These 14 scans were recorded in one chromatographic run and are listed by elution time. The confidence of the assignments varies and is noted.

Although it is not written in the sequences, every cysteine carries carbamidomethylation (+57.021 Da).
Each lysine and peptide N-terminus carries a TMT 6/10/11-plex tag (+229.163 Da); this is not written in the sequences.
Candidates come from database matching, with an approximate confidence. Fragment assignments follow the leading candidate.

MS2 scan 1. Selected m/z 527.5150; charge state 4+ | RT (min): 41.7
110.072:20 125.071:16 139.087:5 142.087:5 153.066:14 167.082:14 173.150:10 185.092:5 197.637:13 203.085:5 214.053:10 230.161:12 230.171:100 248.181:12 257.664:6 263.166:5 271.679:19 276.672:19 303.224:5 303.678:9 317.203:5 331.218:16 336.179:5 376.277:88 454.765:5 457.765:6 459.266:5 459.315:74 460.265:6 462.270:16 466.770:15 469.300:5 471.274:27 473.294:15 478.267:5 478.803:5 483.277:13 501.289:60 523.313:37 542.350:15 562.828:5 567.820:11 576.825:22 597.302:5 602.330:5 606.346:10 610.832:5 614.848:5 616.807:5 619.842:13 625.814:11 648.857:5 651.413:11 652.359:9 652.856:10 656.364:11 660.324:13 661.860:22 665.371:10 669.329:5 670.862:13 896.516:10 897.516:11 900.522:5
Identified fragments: cleaved tag = 230.17, a1 = 303.22, b1 = 331.22, y1 = 376.28, y2-64 = 459.32, b3-98 = 501.29, y2 = 523.31, y3-64 = 606.35, b10-17^2 = 616.81, b11-98^2 = 619.84, b11-17^2 = 660.32
Proposed sequence: TST(+79.97)PVRSPGGSTM(+15.99)M(+15.99)K
Probability correct: 0.45
Runners-up: TS(+79.97)TPVRSPGGSTM(+15.99)M(+15.99)K [0.20]; TSTPVRS(+79.97)PGGSTM(+15.99)M(+15.99)K [0.15]; TSTPVRSPGGS(+79.97)TM(+15.99)M(+15.99)K [0.05]
Localization is not certain.

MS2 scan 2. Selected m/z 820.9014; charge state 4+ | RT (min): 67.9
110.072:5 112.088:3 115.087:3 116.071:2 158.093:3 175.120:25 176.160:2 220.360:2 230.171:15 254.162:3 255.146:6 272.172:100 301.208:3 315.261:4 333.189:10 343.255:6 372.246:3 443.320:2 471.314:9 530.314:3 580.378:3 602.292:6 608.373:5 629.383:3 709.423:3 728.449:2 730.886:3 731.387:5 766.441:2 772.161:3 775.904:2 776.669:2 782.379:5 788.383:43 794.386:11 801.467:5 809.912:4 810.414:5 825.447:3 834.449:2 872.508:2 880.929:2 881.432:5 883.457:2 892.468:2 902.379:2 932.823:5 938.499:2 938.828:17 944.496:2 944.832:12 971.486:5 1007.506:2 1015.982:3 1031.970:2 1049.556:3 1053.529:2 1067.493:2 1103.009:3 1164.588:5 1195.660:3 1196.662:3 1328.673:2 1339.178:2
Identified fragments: imm(H) = 110.07, imm(R-17) = 112.09, y1-17 = 158.09, y1 = 175.12, cleaved tag = 230.17, y2-18 = 254.16, y2-17 = 255.15, y2 = 272.17, a1 = 315.26, b1 = 343.26, a2 = 443.32, b2 = 471.31, a3 = 580.38, b3 = 608.37, b4 = 709.42, b5 = 766.44, b14-98^2 = 809.91, b14-98^2 isotope = 810.41, b8 = 1049.56, b9 = 1164.59
Proposed sequence: LQHTGPADDGATRS(+79.97)PS(+79.97)IDSIQKDPR
Probability correct: 0.40
Runners-up: LQHTGPADDGATRS(+79.97)PSIDS(+79.97)IQKDPR [0.35]; LQHTGPADDGAT(+79.97)RSPS(+79.97)IDSIQKDPR [0.05]
Localization is not certain.

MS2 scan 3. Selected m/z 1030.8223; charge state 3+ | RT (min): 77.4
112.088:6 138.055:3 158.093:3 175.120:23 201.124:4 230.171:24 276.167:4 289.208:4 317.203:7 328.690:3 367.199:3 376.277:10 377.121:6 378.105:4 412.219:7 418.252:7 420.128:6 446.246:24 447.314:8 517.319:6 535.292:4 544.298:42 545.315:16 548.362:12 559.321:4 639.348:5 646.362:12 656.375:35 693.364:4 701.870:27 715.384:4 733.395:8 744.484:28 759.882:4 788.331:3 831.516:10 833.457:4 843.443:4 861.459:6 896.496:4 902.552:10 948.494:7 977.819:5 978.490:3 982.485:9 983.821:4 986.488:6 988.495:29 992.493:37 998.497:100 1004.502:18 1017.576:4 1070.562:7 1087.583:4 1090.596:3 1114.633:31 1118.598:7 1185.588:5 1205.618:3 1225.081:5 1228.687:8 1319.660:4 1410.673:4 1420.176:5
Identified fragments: imm(R-17) = 112.09, y1-17 = 158.09, y1 = 175.12, internal VT = 201.12, cleaved tag = 230.17, y2 = 276.17, a1 = 289.21, b1 = 317.20, y6^2 = 328.69, a2 = 418.25, b2 = 446.25, a3 = 517.32, y10-18^2 = 535.29, y10^2 = 544.30, b3 = 545.32, y5 = 559.32, y6-17 = 639.35, b4 = 646.36, y6 = 656.38, y13^2 = 701.87, b5-18 = 715.38, b5 = 733.40, a6 = 833.46, b6-18 = 843.44, b6 = 861.46, y8-17 = 896.50, b7 = 948.49, y10-17 = 1070.56, y10 = 1087.58, a9 = 1090.60, b9 = 1118.60, y11-17 = 1185.59, b10 = 1205.62, b11 = 1319.66
Proposed sequence: SEVTSQSGLSNS(+79.97)SDSLDSSTRPPSVTR
Probability correct: 0.50
Runners-up: SEVTSQSGLSNSS(+79.97)DSLDSSTRPPSVTR [0.45]
Localization is not certain.

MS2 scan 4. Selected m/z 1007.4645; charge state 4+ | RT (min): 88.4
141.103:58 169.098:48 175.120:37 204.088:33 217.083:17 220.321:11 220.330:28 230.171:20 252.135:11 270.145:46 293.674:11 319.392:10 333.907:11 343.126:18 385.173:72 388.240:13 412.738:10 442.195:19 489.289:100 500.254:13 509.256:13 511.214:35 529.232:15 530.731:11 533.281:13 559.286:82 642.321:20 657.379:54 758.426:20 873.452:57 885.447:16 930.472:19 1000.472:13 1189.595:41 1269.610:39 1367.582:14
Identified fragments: internal PA-28 = 141.10, internal PA = 169.10, y1 = 175.12, internal TD = 217.08, cleaved tag = 230.17, internal ATP-18 = 252.14, internal ATP = 270.15, internal PATD = 385.17, b2 = 388.24, internal PATDG = 442.20, b3 = 489.29, y5 = 559.29, y6-98 = 642.32, b5 = 657.38, b6 = 758.43, b7 = 873.45, y9-98 = 885.45, b8 = 930.47, y10-98 = 1000.47, b11 = 1189.60, y13-98 = 1269.61, y13 = 1367.58
Proposed sequence: SATPATDGSATPATDGSVTPATDGSITPATDGSVT(+79.97)PATDR
Probability correct: 0.90

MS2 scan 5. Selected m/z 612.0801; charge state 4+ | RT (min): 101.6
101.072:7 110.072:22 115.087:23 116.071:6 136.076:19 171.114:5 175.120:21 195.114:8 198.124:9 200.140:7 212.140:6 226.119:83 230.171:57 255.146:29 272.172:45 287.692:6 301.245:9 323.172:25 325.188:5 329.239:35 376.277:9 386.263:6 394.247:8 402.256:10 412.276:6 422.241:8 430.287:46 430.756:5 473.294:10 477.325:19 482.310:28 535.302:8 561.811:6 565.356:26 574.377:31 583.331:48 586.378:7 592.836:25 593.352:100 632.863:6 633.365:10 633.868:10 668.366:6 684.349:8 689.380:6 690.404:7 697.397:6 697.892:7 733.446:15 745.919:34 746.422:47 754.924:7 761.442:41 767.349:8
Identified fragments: imm(Q) = 101.07, imm(Y) = 136.08, y1 = 175.12, internal PP = 195.11, internal PQ-28 = 198.12, internal PQ = 226.12, cleaved tag = 230.17, y2-17 = 255.15, y2 = 272.17, a1 = 301.25, internal PPQ = 323.17, internal PQV = 325.19, b1 = 329.24, b2-18 = 412.28, internal PPQV = 422.24, b2 = 430.29, y4 = 482.31, a3 = 565.36, y10-98^2 = 583.33, b3 = 593.35, y11-98^2 = 632.86, b4 = 690.40, a5 = 733.45, b5 = 761.44
Proposed sequence: VTYPAPPQVPPTRYS(+79.97)PIPR
Probability correct: 0.85
Runners-up: VTYPAPPQVPPT(+79.97)RYSPIPR [0.15]
Localization is not certain.

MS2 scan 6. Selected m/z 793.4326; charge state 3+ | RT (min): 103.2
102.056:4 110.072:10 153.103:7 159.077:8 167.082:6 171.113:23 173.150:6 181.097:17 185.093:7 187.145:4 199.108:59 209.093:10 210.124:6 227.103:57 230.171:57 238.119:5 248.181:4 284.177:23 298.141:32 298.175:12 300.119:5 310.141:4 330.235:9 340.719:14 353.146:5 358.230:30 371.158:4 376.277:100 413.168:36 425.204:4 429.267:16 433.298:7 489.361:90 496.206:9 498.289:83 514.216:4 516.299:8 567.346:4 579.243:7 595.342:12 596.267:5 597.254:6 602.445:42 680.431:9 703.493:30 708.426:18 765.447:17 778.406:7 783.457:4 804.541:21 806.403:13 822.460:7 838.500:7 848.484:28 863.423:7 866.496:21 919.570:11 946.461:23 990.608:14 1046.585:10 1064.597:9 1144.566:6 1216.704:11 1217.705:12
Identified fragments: imm(E) = 102.06, internal GT = 159.08, internal LG = 171.11, internal TP-18 = 181.10, internal TP = 199.11, internal PE-18 = 209.09, internal PE = 227.10, cleaved tag = 230.17, internal PEA = 298.14, a1 = 330.24, b1 = 358.23, y1 = 376.28, internal PEAD = 413.17, internal PTPE = 425.20, b2 = 429.27, y2 = 489.36, b3-98 = 498.29, internal PEADT = 514.22, b3-17 = 579.24, b4-98 = 595.34, b3 = 596.27, y3 = 602.45, y4 = 703.49, b5-98 = 708.43, b6-98 = 765.45, a5 = 778.41, y5 = 804.54, b5 = 806.40, b6 = 863.42, b7-98 = 866.50, y6 = 919.57, b7-18 = 946.46, y7 = 990.61, b9-98 = 1064.60, b9-18 = 1144.57, y9 = 1216.70, y9 isotope = 1217.71
Proposed sequence: QAS(+79.97)PLGTPTPEADTTLLK
Probability correct: 0.99

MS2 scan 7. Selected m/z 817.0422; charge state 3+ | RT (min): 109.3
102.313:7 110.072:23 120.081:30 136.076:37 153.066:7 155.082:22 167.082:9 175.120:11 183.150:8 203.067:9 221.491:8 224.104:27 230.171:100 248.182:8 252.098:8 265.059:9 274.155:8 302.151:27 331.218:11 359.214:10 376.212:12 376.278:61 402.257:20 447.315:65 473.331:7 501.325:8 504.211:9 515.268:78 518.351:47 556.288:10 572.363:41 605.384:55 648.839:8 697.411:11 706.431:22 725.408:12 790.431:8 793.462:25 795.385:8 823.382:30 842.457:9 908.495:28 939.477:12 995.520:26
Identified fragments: imm(F) = 120.08, imm(Y) = 136.08, internal PG = 155.08, internal SD = 203.07, cleaved tag = 230.17, internal S(+79.97)P = 265.06, internal PGF = 302.15, a1 = 331.22, b1 = 359.21, y1 = 376.28, y2 = 447.32, y3-17 = 501.33, internal PGFSD = 504.21, b3-98 = 515.27, y3 = 518.35, y4 = 605.38, y11^2 = 648.84, y5 = 706.43, b5-98 = 725.41, y6 = 793.46, a5 = 795.39, b5 = 823.38, y7 = 908.50, y8 = 995.52
Proposed sequence: ESS(+79.97)PLYS(+79.97)PGFSDSTSAAK
Probability correct: 0.75
Runners-up: ES(+79.97)SPLYS(+79.97)PGFSDSTSAAK [0.15]; ESS(+79.97)PLY(+79.97)SPGFSDSTSAAK [0.10]
Localization is not certain.

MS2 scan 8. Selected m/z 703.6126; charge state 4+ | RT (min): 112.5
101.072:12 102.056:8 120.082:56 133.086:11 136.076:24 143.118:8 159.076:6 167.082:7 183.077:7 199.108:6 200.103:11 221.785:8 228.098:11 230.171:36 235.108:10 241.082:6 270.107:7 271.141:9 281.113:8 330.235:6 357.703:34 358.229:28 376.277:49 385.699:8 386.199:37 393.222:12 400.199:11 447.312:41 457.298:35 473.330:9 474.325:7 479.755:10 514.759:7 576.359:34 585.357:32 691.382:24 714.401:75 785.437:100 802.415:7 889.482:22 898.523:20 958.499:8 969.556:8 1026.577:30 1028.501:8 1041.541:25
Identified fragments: imm(Q) = 101.07, imm(E) = 102.06, internal SA = 159.08, internal PT = 199.11, internal AQ = 200.10, cleaved tag = 230.17, internal AAQ = 271.14, a1 = 330.24, b1 = 358.23, y1 = 376.28, y2 = 447.31, b2 = 457.30, y7-98^2 = 479.76, y3 = 576.36, b3 = 585.36, y4 = 691.38, b4 = 714.40, b5 = 785.44, y6 = 889.48, b6 = 898.52, y7-98 = 958.50, b7 = 969.56, b8 = 1026.58
Proposed sequence: QVQEAIAGISSAAQATS(+79.97)PTDEAK
Probability correct: 0.90

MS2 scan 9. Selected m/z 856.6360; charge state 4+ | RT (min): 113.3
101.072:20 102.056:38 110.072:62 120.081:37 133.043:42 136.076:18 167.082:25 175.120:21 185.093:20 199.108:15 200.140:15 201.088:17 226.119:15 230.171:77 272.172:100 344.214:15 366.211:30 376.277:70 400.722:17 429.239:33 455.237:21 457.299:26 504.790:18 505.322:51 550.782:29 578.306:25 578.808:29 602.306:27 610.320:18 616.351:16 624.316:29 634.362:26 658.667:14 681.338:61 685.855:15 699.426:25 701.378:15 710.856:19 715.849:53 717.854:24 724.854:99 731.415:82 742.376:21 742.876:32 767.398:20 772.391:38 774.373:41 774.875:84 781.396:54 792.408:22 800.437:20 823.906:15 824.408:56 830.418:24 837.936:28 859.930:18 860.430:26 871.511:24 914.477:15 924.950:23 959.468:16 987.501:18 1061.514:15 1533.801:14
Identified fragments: imm(E) = 102.06, imm(H) = 110.07, imm(F) = 120.08, imm(C(cam)) = 133.04, imm(Y) = 136.08, y1 = 175.12, cleaved tag = 230.17, y2 = 272.17, b1 = 344.21, y4-98 = 455.24, b2 = 457.30, b7^2 = 504.79, b8^2 = 578.31, b8^2 isotope = 578.81, y5-98 = 602.31, b4 = 699.43, y6-98 = 701.38, b11^2 = 774.37, b12^2 = 823.91, y7-98 = 830.42, b6 = 871.51, b15^2 = 959.47
Proposed sequence: NIIEATHM(+15.99)YDNVAEACSTTEEVFNS(+79.97)PR
Probability correct: 0.99

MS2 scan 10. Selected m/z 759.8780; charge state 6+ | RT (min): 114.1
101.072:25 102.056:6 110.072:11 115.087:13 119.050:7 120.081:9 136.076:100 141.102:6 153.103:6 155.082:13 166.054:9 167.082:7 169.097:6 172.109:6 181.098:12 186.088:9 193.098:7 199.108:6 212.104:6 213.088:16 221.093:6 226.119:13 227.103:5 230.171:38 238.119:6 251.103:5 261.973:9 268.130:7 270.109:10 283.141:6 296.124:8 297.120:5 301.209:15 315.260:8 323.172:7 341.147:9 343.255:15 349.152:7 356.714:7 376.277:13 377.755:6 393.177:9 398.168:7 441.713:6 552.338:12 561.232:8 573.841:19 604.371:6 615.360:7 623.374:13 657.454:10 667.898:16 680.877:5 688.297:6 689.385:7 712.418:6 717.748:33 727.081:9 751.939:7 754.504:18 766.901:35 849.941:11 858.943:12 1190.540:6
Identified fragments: imm(Q) = 101.07, imm(E) = 102.06, cleaved tag = 230.17, internal GDP = 270.11, a1 = 315.26, b1 = 343.26, y1 = 376.28, y5^2 = 377.76, y9-98^2 = 573.84, y4 = 657.45, b10^2 = 680.88, y5 = 754.50, b12^2 = 766.90, b14-18^2 = 849.94, b14^2 = 858.94
Proposed sequence: IPQEPRPSPEGDPSPPPPPTPM(+15.99)SALVPDT(+79.97)PPDT(+79.97)PPALK
Probability correct: 0.25
Runners-up: IPQEPRPSPEGDPSPPPPPT(+79.97)PM(+15.99)SALVPDTPPDT(+79.97)PPALK [0.15]; IPQEPRPSPEGDPS(+79.97)PPPPPTPM(+15.99)SALVPDTPPDT(+79.97)PPALK [0.10]; IPQEPRPSPEGDPSPPPPPTPM(+15.99)S(+79.97)ALVPDTPPDT(+79.97)PPALK [0.05]
Localization is not certain.

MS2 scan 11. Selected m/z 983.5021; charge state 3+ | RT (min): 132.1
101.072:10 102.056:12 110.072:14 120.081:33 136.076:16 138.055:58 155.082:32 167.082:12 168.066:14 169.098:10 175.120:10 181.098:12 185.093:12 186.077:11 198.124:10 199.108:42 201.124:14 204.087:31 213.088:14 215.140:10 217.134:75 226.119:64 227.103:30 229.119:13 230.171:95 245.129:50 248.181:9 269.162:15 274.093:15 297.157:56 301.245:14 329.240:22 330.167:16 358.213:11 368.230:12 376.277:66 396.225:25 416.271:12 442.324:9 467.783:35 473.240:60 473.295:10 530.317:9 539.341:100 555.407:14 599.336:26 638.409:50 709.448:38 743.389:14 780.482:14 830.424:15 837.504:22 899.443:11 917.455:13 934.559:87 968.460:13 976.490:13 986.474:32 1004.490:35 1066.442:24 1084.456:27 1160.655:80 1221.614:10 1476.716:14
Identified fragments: imm(E) = 102.06, imm(F) = 120.08, imm(Y) = 136.08, internal PG = 155.08, internal SP-18 = 167.08, internal TP-18 = 181.10, internal SP = 185.09, internal TP = 199.11, internal LD-28 = 201.12, internal LT = 215.14, internal PF-28 = 217.13, internal PGA = 226.12, internal PE = 227.10, internal LD = 229.12, cleaved tag = 230.17, internal PF = 245.13, internal PGAA = 297.16, a1 = 301.25, b1 = 329.24, internal DLT = 330.17, internal PFL = 358.21, y1 = 376.28, internal PGAAV = 396.23, b2 = 416.27, y7^2 = 467.78, internal PFLD = 473.24, b3 = 473.30, b4 = 530.32, y2 = 539.34, b5-98 = 599.34, y3 = 638.41, y4 = 709.45, b7-98 = 743.39, y5 = 780.48, b8-98 = 830.42, y6 = 837.50, b9-98 = 917.46, y7 = 934.56, b10-98 = 1004.49, b10-18 = 1084.46, y9 = 1160.66, b14-98 = 1476.72
Proposed sequence: VSGGS(+79.97)GSSSSPFLDLTPEPGAAVYK
Probability correct: 0.65
Runners-up: VSGGSGS(+79.97)SSSPFLDLTPEPGAAVYK [0.20]; VSGGSGSS(+79.97)SSPFLDLTPEPGAAVYK [0.05]
Localization is not certain.

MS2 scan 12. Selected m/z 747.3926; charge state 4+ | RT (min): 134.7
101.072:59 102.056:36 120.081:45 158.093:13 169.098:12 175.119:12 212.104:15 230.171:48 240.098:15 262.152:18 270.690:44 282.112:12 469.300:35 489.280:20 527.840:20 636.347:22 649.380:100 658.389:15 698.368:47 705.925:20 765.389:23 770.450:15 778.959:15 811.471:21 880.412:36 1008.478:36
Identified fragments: imm(Q) = 101.07, imm(E) = 102.06, imm(F) = 120.08, y1-17 = 158.09, y1 = 175.12, cleaved tag = 230.17, y2 = 262.15, b3-98 = 469.30, y4 = 489.28, b6-98^2 = 527.84, y5 = 636.35, b8-98^2 = 649.38, b8^2 = 698.37, b9-98^2 = 705.93, y6 = 765.39, y7 = 880.41, y8 = 1008.48
Proposed sequence: GLS(+79.97)VEKQDLQTLQQDEFLNSR
Probability correct: 0.99

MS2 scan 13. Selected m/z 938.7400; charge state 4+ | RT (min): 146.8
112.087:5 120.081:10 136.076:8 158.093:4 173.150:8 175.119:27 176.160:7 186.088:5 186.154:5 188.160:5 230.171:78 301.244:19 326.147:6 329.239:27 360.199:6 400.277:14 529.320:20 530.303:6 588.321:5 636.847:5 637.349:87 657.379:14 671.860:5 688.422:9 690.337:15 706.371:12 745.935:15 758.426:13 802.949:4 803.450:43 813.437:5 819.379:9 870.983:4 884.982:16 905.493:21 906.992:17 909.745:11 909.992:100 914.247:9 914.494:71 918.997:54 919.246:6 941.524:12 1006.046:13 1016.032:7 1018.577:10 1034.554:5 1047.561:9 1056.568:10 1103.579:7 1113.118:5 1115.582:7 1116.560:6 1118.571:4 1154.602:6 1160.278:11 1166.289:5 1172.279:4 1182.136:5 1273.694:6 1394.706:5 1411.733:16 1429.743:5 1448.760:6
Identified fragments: imm(R-17) = 112.09, imm(F) = 120.08, imm(Y) = 136.08, y1-17 = 158.09, y1 = 175.12, internal GQ = 186.09, cleaved tag = 230.17, a1 = 301.24, b1 = 329.24, y3 = 360.20, b2 = 400.28, b3 = 529.32, y5 = 530.30, internal KDD = 588.32, y9^2 = 637.35, b4 = 657.38, y10-98^2 = 671.86, b8^2 = 688.42, y6 = 690.34, b9^2 = 745.94, b5 = 758.43, b10^2 = 803.45, y7 = 819.38, b11^2 = 884.98, b6 = 905.49, precursor-98^4 = 914.25, internal PKECGL = 914.49, b12^2 = 941.52, b13^2 = 1006.05, b7 = 1018.58, b14-18^2 = 1047.56, b14^2 = 1056.57, b15^2 = 1113.12, y9 = 1273.69, y11-98 = 1429.74, y21-98^2 = 1448.76
Proposed sequence: VAEQTFIKDDYLETLSS(+79.97)PKECGLGQR
Probability correct: 0.98

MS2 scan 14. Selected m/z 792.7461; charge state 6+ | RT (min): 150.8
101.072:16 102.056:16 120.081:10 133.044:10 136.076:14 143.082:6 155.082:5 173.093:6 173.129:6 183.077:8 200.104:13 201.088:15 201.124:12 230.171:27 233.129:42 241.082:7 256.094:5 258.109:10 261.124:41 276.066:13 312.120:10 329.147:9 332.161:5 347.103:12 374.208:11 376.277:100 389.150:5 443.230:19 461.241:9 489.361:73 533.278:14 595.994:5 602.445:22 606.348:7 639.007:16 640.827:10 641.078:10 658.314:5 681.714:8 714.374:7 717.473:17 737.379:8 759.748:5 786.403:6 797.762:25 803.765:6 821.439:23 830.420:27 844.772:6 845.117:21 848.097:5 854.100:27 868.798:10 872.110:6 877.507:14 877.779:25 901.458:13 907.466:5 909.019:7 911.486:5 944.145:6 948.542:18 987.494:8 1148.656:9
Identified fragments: imm(Q) = 101.07, imm(E) = 102.06, imm(F) = 120.08, imm(C(cam)) = 133.04, imm(Y) = 136.08, internal AA = 143.08, internal EA-28 = 173.09, internal IS-28 = 173.13, internal EA-18 = 183.08, internal AQ = 200.10, internal EA = 201.09, internal IS = 201.12, cleaved tag = 230.17, internal PY-28 = 233.13, internal QE = 258.11, internal PY = 261.12, internal CD = 276.07, internal AQE = 329.15, internal APY = 332.16, internal ACD = 347.10, internal PYI = 374.21, y1 = 376.28, internal CDL = 389.15, internal PYIS = 461.24, y2 = 489.36, b3 = 533.28, b9^3 = 595.99, y3 = 602.45, b10^3 = 639.01, b7^2 = 658.31, b12^3 = 714.37, y4 = 717.47, b15^3 = 830.42, b16^3 = 854.10, y5 = 877.51, b17^3 = 877.78, b18^3 = 901.46, b10-98^2 = 909.02, b19^3 = 944.15, y6 = 948.54, y8 = 1148.66
Proposed sequence: TSDS(+79.97)KEEIKEPESFNAAAQEAEAPYISIACDLIK
Probability correct: 0.85
Runners-up: T(+79.97)SDSKEEIKEPESFNAAAQEAEAPYISIACDLIK [0.05]; TS(+79.97)DSKEEIKEPESFNAAAQEAEAPYISIACDLIK [0.05]
Localization is not certain.

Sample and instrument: Organism: Mus musculus. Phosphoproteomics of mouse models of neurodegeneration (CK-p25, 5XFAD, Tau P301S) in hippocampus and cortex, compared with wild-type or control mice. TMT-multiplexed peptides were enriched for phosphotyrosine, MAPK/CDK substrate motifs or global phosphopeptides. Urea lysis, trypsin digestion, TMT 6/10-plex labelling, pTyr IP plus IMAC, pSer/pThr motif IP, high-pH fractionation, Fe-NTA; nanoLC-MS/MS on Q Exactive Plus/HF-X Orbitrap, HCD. Sample details: method: TMT labelled, phosphopeptide enrichment, LC-MS/MS. Digestion enzyme: trypsin. Fragmentation was done with HCD.